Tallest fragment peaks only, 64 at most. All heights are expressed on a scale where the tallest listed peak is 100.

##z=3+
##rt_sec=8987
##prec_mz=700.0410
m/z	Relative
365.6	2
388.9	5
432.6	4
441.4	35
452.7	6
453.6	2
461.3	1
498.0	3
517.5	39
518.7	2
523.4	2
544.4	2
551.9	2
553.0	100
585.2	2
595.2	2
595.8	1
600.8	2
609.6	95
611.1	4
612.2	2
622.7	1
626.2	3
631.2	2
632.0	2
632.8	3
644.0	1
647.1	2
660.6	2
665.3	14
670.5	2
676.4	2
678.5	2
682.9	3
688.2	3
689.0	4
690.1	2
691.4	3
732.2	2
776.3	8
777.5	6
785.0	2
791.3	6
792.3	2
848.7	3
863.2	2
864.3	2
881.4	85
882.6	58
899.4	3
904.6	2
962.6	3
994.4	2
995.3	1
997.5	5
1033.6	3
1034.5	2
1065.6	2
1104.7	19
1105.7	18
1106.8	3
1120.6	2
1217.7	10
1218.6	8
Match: [TMT6plex]-AVFEDIEAIPPFHTPVS [0.99]
PTMs: a TMT 6/10/11-plex tag on the N-terminus; Molecular formula: C96[13C]4H149N20[15N]O28; Error: +1.2 ppm; Cleavages seen: 6 of 16
Interpreted peaks: 441.4 is y8^2, 498.0 is y9^2, 517.5 is b7^2, 553.0 is b8^2, 609.6 is b9^2, 776.3 is y14^2, 791.3 is b5, 792.3 is b5 iso1, 848.7 is b13^2, 881.4 is y8, 1033.6 is b7, 1034.5 is b7 iso1, 1104.7 is b8, 1217.7 is b9, 1218.6 is b9 iso1

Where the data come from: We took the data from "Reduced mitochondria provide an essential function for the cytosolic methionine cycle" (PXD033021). Sample origin: Paratrimastix pyriformis. The sample: material: cells; tmt channels: differential centrifugation subcellular fractions (LOPIT). Digestion of the proteins employed trypsin. Acquisition details: instrument Orbitrap Fusion, fragmentation CID. Fragment tolerance: 0.5 m/z.